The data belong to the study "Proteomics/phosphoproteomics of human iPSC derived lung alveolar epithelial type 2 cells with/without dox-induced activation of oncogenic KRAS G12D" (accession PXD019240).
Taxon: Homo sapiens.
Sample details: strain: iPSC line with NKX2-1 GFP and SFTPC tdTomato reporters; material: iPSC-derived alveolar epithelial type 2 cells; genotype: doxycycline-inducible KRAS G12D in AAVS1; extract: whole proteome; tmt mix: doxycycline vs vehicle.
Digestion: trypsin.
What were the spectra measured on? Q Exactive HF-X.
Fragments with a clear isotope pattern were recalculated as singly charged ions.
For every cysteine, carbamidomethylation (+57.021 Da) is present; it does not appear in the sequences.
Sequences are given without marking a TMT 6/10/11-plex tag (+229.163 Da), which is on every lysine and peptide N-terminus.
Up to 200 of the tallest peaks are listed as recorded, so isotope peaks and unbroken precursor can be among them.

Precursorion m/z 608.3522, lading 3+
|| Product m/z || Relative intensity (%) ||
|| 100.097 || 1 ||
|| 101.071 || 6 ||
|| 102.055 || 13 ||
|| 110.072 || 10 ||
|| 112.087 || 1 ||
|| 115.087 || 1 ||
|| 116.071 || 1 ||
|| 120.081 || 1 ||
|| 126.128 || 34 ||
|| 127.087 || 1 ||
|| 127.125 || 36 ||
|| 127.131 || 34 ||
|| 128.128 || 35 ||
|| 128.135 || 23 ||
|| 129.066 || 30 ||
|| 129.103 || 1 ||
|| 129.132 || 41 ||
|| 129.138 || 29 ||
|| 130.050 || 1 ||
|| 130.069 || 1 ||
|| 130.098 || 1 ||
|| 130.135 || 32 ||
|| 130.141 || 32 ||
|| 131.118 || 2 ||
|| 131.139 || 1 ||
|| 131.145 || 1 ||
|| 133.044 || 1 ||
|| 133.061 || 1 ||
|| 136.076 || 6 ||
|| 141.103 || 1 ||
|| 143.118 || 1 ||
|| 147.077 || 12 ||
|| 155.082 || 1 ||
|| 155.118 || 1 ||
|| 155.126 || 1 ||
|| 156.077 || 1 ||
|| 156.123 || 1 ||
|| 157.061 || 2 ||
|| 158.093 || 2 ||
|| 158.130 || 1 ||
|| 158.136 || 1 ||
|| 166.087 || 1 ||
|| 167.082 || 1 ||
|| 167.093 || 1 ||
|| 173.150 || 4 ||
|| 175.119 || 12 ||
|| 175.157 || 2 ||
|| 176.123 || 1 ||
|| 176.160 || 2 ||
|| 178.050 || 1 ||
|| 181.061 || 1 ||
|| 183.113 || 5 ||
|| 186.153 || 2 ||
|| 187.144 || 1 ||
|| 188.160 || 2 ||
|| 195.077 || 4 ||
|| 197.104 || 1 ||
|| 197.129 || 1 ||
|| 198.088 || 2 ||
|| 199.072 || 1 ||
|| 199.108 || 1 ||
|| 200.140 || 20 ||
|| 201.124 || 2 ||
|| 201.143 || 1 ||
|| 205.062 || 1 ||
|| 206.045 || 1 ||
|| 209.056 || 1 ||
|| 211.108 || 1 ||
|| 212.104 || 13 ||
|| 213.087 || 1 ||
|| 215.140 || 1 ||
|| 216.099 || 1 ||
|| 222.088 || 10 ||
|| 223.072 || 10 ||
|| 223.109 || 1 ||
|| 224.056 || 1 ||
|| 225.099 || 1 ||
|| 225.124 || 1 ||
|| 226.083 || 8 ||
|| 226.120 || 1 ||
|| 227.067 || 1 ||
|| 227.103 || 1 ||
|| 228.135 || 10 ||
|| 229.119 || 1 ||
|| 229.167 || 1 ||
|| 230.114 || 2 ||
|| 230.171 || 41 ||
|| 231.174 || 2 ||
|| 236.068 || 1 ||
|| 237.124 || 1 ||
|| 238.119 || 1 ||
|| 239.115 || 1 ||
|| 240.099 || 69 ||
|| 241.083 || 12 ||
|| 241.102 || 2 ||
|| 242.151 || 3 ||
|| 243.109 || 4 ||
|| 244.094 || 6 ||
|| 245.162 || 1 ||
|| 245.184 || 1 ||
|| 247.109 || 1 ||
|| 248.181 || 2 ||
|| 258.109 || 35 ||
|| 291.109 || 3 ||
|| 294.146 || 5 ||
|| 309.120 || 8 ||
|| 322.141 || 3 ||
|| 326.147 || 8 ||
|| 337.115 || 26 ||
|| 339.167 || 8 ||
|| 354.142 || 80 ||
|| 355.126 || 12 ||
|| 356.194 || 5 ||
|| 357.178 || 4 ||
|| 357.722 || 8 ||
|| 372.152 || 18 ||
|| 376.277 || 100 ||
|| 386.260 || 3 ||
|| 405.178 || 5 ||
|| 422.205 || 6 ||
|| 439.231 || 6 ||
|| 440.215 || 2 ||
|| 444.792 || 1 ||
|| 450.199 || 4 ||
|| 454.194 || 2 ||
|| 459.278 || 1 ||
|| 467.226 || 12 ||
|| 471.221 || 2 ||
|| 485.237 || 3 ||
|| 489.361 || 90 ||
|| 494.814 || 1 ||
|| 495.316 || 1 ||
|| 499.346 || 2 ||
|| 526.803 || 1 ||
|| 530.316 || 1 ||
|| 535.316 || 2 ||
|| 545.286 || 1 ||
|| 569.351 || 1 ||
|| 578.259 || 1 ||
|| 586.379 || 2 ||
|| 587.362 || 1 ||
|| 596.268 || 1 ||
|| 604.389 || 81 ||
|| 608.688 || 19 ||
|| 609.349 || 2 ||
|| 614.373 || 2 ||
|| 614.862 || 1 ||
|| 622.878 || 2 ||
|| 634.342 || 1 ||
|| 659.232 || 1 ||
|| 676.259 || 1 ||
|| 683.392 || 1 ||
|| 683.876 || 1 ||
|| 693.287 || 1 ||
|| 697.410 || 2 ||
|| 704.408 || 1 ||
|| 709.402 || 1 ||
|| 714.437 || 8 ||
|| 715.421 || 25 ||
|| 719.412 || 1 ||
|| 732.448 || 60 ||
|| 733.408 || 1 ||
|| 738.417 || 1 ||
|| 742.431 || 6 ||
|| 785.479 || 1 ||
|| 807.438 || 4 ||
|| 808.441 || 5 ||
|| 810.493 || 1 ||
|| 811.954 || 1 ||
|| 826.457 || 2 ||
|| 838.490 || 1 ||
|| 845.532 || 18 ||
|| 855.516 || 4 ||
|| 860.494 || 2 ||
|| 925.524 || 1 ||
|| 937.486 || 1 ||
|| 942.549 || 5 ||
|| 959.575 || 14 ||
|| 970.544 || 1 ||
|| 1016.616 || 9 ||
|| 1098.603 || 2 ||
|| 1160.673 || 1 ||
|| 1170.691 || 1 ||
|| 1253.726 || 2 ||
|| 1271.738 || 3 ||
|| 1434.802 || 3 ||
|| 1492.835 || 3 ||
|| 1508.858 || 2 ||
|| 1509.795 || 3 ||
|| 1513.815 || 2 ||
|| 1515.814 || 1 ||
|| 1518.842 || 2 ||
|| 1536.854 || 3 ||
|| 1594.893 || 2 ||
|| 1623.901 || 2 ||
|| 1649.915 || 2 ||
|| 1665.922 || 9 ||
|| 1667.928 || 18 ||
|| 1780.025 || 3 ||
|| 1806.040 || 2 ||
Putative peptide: TQAKEPGTYTLR 90%
Formula: C75[13C]8H137N19[15N]2O24
Monoisotopic mass: 1822.0354 Da
Precursor mass error: -0.4 ppm
Intensity explained: 27%
Backbone bonds with an ion: 8 of 11
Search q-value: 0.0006
Protein match: Trafficking protein particle complex subunit 10 (TRAPPC10, P48553)
Position in protein: 745-756
Taxon: Homo sapiens
Precursor neutral mass: 1822.035 Da
Residues the ladder does not order: K4-E5, P6-G7, T10-L11
Ion assignments:
175.119: y1
807.438: y7
1492.835: y11
459.278: b2
530.316: b3
1016.616: b5
1170.691: b7
1271.738: b8
1434.802: b9
158.093: y1-NH3
1253.726: b8-H2O
101.071: Q immonium
102.055: E immonium
112.087: R-NH3 immonium
136.076: Y immonium
230.171: cleaved tag
126.128: reporter ion
127.125: reporter ion
127.131: reporter ion
128.128: reporter ion
128.135: reporter ion
129.132: reporter ion
129.138: reporter ion
130.135: reporter ion
130.141: reporter ion
131.139: reporter ion
131.145: reporter ion
176.123: y1 iso1
231.174: cleaved tag iso1